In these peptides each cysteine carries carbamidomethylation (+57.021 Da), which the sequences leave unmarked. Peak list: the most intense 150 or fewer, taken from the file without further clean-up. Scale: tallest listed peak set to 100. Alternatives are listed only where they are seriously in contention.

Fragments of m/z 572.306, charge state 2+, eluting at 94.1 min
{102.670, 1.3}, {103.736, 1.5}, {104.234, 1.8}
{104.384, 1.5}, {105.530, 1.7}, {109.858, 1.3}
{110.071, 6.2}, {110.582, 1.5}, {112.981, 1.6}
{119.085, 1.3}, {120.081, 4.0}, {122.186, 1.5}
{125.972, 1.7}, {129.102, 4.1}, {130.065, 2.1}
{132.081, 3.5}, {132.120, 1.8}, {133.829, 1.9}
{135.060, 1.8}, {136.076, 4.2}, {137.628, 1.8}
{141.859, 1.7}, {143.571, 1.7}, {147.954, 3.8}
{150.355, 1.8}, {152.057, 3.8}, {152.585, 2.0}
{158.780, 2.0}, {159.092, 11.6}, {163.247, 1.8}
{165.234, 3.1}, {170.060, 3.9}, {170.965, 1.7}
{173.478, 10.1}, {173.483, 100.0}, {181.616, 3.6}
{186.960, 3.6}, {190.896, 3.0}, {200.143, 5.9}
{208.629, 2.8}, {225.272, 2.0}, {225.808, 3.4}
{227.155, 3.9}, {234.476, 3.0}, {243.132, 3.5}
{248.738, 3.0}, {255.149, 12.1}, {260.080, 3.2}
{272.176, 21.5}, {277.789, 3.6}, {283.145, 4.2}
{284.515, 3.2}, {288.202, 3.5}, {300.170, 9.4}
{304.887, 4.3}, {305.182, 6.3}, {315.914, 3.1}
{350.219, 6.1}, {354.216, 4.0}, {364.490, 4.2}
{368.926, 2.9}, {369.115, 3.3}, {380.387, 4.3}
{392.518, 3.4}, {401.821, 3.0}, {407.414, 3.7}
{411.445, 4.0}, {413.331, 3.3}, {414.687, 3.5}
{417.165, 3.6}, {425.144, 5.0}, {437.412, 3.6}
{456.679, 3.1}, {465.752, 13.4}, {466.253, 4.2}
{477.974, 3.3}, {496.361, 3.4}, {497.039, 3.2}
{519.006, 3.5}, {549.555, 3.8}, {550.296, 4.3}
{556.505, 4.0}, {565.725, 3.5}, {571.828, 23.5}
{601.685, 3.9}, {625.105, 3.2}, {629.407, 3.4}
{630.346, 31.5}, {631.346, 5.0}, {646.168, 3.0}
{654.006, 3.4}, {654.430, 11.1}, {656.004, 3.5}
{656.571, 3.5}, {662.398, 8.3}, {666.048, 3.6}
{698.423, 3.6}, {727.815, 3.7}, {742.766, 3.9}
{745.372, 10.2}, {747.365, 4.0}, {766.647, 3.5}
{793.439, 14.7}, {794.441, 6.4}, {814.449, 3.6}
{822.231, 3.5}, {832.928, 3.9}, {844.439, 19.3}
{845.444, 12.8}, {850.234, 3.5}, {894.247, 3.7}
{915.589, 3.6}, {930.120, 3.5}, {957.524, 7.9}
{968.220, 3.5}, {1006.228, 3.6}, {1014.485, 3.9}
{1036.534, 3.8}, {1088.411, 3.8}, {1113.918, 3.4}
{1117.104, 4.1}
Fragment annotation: [(630.346, "y6"), (272.176, "a2"), (844.439, "y8"), (845.444, "y8 M+1"), (159.092, "immonium W"), (745.372, "y7"), (300.170, "b2"), (957.524, "y9"), (305.182, "y3"), (631.346, "y6 M+1"), (129.102, "y1-H2O")]
Potential peptides:
  WLVDPLDGTK: confident, 99%
Modified residues: none
Elemental formula: C53H82N12O16
Theoretical neutral mass: 1142.5972 Da
Share of listed intensity explained: 21%
Bonds covered: 5 of 9
Protein: 3'(2'),5'-bisphosphate nucleotidase 1 (CHLRE_08g376100v5, A0A2K3DHQ7)
Location: 108-117
Neutral mass: 1142.597 Da
Specificity: one end was not made by the enzyme
Order taken from the database: P5-D7, G8-K10

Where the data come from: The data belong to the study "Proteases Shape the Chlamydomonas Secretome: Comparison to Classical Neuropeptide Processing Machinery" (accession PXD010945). Derived from Chlamydomonas reinhardtii. Sample details: material: soluble secretome of mating gametes; extract: SDS-PAGE gel slice, tryptic digest. Peptides were produced with trypsin as the protease. The spectra come from Orbitrap Fusion, and fragmentation was by HCD.